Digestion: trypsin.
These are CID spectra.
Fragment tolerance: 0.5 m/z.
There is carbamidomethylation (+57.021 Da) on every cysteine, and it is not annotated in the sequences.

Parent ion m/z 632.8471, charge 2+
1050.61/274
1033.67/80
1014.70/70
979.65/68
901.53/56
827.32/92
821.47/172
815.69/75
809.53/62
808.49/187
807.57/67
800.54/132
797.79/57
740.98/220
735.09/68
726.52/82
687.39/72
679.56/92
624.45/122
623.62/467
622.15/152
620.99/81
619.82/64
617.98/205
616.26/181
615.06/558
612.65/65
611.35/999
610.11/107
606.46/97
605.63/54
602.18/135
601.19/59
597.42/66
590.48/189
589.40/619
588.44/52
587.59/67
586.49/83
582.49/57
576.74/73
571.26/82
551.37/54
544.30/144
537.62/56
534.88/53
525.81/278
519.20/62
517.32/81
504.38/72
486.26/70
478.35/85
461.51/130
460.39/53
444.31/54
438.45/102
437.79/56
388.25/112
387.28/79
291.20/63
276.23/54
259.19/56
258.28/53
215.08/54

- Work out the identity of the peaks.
  291.20	y3 +SGK
438.45	y4 +F
551.37	y5 +I
276.23	y5++
679.56	y6 +Q
808.49	y7 +E
979.65	y8 +K[Carbamyl]
1050.61	y9 +A
525.81	y9++
582.49	y10++ +I
215.08	b2 +TI
586.49	b5 +AK[Carbamyl]E
827.32	b7 +QI
258.28	a3
1033.67	y9-NH3 or a9
623.62	precursor-H2O++

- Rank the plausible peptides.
  1) TIAK[Carbamyl]EQIFSGK, good, 85%

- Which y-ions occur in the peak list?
  y3, y4, y5, y6, y7, y8, y9 and y10.

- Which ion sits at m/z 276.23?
  Peak at m/z 276.23, assigned y5++: the last 5 residues (IFSGK), charge 2+.

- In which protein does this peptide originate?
  ADP-ribose pyrophosphatase (nudF, P54570), residues 8 to 18.